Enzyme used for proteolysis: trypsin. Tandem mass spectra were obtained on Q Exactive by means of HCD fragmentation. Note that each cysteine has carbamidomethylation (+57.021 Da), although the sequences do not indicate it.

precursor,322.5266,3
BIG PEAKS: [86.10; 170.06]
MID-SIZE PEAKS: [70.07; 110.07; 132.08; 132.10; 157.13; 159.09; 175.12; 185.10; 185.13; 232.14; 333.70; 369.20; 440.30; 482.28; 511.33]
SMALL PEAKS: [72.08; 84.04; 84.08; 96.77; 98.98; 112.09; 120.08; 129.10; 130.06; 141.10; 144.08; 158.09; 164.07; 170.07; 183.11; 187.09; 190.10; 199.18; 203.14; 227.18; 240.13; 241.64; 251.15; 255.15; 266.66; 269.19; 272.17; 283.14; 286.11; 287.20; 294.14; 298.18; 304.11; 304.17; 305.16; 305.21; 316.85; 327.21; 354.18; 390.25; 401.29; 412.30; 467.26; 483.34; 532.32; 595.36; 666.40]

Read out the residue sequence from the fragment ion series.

The uncharged mass of the precursor at m/z 322.5266 (3+) is 964.558 Da.

y ions, from the C-terminus, starting at water plus a proton (19.018):
y1 175.12: +156.10 = R
y2 232.14: +57.02 = G
y3 369.20: +137.06 = H
y4 482.28: +113.08 = L/I
y5 595.36: +113.08 = L/I
y6 666.40: +71.04 = A
Remainder from the last y ion to MH+: 299.17 = perhaps L/I + W (order unknown)

These steps get as far as [299.17 Da]ALLHGR, leaving the gaps open. Read L as L or I.

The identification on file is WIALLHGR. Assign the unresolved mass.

The gap of 299.17 is WI, calculated 299.163.
Peptide mass: 964.561 Da (calculated).

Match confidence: 99%
Assigned peaks: 86.10 -> immonium L/I, 110.07 -> immonium H, 112.09 -> immonium R-NH3, 157.13 -> int IA-CO, 158.09 -> y1-NH3, 159.09 -> immonium W, 175.12 -> y1, 185.10 -> y3++, 185.13 -> int IA, 199.18 -> int LL-CO, 227.18 -> int LL, 232.14 -> y2, 241.64 -> y4++, 251.15 -> int LH, 272.17 -> a2, 298.18 -> y5++, 316.85 -> prec-NH3+++, 333.70 -> y6++, 369.20 -> y3, 390.25 -> y7++, 482.28 -> y4, 595.36 -> y5, 666.40 -> y6